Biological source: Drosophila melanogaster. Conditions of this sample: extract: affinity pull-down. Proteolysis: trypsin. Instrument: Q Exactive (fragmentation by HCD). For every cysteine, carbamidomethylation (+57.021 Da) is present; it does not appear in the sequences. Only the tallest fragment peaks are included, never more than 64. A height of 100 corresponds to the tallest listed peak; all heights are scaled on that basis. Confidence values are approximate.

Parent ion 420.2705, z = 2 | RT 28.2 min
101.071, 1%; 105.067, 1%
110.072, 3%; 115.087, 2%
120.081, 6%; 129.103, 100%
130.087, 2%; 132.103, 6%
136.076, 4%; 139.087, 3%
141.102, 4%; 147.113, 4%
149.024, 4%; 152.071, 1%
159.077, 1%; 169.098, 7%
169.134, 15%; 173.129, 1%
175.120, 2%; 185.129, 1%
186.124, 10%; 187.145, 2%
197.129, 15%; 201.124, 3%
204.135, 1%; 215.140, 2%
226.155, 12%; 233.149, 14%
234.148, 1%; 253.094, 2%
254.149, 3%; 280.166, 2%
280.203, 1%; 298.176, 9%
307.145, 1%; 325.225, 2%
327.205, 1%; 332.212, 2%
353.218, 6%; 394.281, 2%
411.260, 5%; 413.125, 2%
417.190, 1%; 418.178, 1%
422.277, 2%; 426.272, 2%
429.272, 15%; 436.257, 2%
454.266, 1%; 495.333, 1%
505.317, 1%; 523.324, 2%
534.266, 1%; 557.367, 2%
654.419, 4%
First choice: GKPKPVTL [99%]
Formula: C39H70N10O10; Calculated mass: 838.5276 Da; Precursor error: -1.4 ppm; Explained intensity: 27%; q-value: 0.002; Measured neutral mass: 838.526 Da; Order not shown by the fragments: G1-K2, P5-V6
Identified fragments:
  132.103 y(1)+ +L
  233.149 y(2)+ +T
  429.272 y(4)+ +PV
  557.367 y(5)+ +K
  654.419 y(6)+ +P
  186.124 b(2)+ +GK
  215.140 y(2)-H2O+
  411.260 y(4)-H2O+
  169.098 b(2)-NH3+
  280.166 internal-PVT-H2O
  298.176 internal-PVT
  325.225 internal-KPV
  422.277 internal-PKPV
  426.272 internal-KPVT
  523.324 internal-PKPVT